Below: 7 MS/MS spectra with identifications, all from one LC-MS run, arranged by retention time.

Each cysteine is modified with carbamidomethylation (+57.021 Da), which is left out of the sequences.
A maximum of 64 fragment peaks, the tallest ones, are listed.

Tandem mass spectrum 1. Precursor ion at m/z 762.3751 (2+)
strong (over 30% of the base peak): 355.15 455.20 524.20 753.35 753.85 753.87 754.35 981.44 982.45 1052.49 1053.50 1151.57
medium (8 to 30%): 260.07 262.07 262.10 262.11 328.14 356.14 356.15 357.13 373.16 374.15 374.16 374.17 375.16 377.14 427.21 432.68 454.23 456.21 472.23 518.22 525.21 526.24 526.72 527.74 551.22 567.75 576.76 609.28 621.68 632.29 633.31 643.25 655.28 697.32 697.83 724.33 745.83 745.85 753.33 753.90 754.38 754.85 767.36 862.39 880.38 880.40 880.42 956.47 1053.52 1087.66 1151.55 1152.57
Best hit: QMIVATNK[GG]FDDK, 99%
Calculated monoisotopic mass: 1522.7450 Da
Observed mass: 1522.736 Da
Peak annotations:
* 260.07 = b(2)
* 262.10 = y(2)
* 355.15 = b(3)-H2O
* 373.16 = b(3)
* 377.14 = y(3)
* 454.23 = b(4)-H2O
* 455.20 = b(4)-NH3
* 456.21 = b(4)-NH3 M+1
* 472.23 = b(4)
* 524.20 = y(4)
* 526.24 = b(5)-NH3
* 526.72 = y(8)++
* 753.35 = prec-H2O++
* 862.39 = y(6)-H2O
* 880.42 = y(6)
* 981.44 = y(7)
* 982.45 = y(7) M+1
* 1052.49 = y(8)
* 1053.50 = y(8) M+1
* 1151.57 = y(9)
* 1152.57 = y(9) M+1

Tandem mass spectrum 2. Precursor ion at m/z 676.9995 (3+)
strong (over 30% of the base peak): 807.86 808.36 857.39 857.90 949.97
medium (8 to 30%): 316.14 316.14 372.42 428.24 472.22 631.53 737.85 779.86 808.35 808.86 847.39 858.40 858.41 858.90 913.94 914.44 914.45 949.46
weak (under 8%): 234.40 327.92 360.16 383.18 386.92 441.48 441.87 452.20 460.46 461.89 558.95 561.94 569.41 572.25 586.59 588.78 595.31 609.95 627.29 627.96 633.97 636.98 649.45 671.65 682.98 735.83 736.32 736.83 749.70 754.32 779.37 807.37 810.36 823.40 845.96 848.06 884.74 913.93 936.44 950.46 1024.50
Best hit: MALVGSGAVDHGQLCDLASK, 90%
Calculated monoisotopic mass: 2027.9768 Da
Observed mass: 2027.977 Da
Peak annotations:
* 316.14 = b(3)
* 472.22 = b(5)
* 735.83 = y(14)++
* 779.86 = y(15)++
* 807.86 = y(16)++
* 857.90 = y(17)++
* 914.45 = y(18)++
* 949.97 = y(19)++

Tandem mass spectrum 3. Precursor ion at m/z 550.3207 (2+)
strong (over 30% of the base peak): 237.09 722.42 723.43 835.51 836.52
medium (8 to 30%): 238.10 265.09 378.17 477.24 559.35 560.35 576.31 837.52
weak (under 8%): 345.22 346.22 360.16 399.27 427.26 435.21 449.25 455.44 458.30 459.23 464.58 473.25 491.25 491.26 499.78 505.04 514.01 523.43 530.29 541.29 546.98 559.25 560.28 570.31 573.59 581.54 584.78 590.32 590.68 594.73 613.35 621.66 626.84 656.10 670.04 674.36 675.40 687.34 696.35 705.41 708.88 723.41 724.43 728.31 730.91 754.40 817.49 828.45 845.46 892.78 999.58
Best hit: TYLYTLVVK, 99%
Calculated monoisotopic mass: 1098.6325 Da
Observed mass: 1098.627 Da
Peak annotations:
* 237.09 = a(2)
* 265.09 = b(2)
* 345.22 = y(3)
* 360.16 = b(3)-H2O
* 378.17 = b(3)
* 458.30 = y(4)
* 559.35 = y(5)
* 560.28 = y(5) M+1
* 705.41 = y(6)-NH3
* 722.42 = y(6)
* 723.41 = y(6) M+1
* 817.49 = y(7)-H2O
* 835.51 = y(7)
* 836.52 = y(7) M+1

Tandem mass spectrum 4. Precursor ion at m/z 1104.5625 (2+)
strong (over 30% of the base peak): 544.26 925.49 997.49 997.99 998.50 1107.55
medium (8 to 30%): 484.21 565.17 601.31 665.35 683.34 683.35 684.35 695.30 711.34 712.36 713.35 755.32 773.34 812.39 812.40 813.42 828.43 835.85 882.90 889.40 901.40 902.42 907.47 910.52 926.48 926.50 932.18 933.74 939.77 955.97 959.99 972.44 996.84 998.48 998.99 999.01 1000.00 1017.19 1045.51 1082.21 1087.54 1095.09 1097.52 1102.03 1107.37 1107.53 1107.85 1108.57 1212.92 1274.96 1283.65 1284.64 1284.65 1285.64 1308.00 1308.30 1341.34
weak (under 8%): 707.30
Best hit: TLPSGQVELPTLAGANDPNWK, 90%
Calculated monoisotopic mass: 2207.1222 Da
Observed mass: 2207.110 Da
Peak annotations:
* 544.26 = y(4)
* 665.35 = b(7)-H2O
* 683.34 = b(7)
* 755.32 = y(6)-H2O
* 773.34 = y(6)
* 812.39 = b(8)
* 901.40 = y(8)
* 907.47 = b(9)-H2O
* 925.49 = b(9)
* 926.48 = b(9) M+1
* 972.44 = y(9)
* 997.99 = y(19)++
* 1283.65 = y(12)

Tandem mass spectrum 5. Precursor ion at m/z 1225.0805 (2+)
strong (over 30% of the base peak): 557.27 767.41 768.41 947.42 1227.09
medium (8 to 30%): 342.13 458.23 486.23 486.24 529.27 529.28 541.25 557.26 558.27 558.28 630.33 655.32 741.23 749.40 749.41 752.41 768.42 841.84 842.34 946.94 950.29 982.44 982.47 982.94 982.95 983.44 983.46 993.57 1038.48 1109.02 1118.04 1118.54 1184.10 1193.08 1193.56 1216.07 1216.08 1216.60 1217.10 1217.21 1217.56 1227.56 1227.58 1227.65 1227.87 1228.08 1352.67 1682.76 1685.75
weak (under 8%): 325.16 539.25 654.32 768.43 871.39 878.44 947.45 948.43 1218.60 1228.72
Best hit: VDTGIAPLPGADDEGYTM[Oxidation]GLDGLR, 90%
Calculated monoisotopic mass: 2448.1479 Da
Observed mass: 2448.146 Da
Peak annotations:
* 458.23 = a(5)
* 486.23 = b(5)
* 529.27 = a(6)
* 539.25 = b(6)-H2O
* 557.27 = b(6)
* 630.33 = y(6)
* 654.32 = b(7)
* 749.41 = b(8)-H2O
* 767.41 = b(8)
* 768.41 = b(8) M+1
* 841.84 = y(16)++
* 878.44 = y(8)
* 947.42 = y(18)++
* 982.44 = y(19)++
* 1118.04 = y(22)++
* 1216.07 = prec-H2O++
* 1227.65 = y(11)
* 1682.76 = y(16)

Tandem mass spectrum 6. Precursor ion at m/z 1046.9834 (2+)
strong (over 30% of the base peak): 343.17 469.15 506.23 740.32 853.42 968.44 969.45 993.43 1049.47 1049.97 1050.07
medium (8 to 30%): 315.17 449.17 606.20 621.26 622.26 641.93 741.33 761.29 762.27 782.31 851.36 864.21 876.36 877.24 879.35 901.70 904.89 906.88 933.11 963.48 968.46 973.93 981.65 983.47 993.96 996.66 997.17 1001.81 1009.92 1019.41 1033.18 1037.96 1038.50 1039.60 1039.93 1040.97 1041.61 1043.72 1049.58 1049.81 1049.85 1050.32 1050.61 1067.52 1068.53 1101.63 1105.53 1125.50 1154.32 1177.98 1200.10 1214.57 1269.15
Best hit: ATAVYDEEFVDIDLSDYK, 90%
Calculated monoisotopic mass: 2091.9524 Da
Observed mass: 2091.952 Da
Peak annotations:
* 315.17 = a(4)
* 343.17 = b(4)
* 506.23 = b(5)
* 621.26 = b(6)
* 740.32 = y(6)
* 741.33 = y(6) M+1
* 851.36 = a(8)
* 853.42 = y(7)
* 879.35 = b(8)
* 968.44 = y(8)
* 1037.96 = prec-H2O++
* 1067.52 = y(9)
* 1125.50 = b(10)
* 1214.57 = y(10)

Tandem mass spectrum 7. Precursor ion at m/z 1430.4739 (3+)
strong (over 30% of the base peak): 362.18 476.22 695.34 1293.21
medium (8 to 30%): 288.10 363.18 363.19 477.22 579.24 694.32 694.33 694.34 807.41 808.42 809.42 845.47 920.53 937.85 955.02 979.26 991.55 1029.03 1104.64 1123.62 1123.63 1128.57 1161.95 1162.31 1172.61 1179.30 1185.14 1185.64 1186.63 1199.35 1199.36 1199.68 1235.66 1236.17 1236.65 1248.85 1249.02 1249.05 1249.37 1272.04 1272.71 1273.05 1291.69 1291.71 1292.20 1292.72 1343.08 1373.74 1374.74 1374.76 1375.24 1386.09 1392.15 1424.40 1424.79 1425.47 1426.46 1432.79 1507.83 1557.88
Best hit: QPEAEGKIRGTLLLSLAFMEALTIYGLVVALAIIFANPFV, 90%
Calculated monoisotopic mass: 4288.3949 Da
Observed mass: 4288.400 Da
Peak annotations:
* 362.18 = y(3)
* 363.18 = y(3) M+1
* 476.22 = y(4)
* 694.34 = y(6)
* 807.41 = y(7)
* 920.53 = y(8)
* 991.55 = y(9)
* 1104.64 = y(10)
* 1128.57 = b(21)++
* 1161.95 = b(33)+++
* 1185.14 = b(22)++
* 1199.68 = b(34)+++
* 1235.66 = b(23)++
* 1292.20 = b(24)++
* 1373.74 = y(13) or b(25)++
* 1424.79 = prec-H2O+++
* 1557.88 = b(29)++

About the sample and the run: Taxonomy: Euglena gracilis. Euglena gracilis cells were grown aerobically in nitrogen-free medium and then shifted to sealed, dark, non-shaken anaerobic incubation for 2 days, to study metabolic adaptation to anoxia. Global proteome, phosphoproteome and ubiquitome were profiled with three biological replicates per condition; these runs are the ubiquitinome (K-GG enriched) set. enzyme=trypsin. Fragments were measured at unit resolution, so match them within 0.5 m/z.